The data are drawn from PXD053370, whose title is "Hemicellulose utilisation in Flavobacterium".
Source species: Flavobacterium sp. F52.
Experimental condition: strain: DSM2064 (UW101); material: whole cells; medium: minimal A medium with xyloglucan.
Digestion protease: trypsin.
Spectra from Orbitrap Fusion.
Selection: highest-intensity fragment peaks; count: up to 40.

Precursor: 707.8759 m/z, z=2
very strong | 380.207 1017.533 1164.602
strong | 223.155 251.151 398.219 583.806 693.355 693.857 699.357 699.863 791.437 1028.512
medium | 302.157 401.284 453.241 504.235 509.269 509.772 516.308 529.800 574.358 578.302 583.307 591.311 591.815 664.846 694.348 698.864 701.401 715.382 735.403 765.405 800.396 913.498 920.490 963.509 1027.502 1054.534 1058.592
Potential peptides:
1) HIFPEGFADLLR: very high
Mods: none
Precursor error: -2.3 ppm
Explained intensity: 62%
Bonds covered: 6 of 11
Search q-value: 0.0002
Measured neutral mass: 1413.737 Da
Order taken from the database: H1-I2, G6-A8, L10-R12
Peaks accounted for: 1164.602 (y10), 1017.533 (y9), 380.207 (b3-H2O), 398.219 (b3), 251.151 (b2), 699.863 (precursor-NH3^2+ 13C), 223.155 (a2), 699.357 (precursor-NH3^2+), 791.437 (y7), 698.864 (precursor-H2O^2+), 509.269 (y9^2+), 516.308 (y4), 920.490 (y8), 401.284 (y3)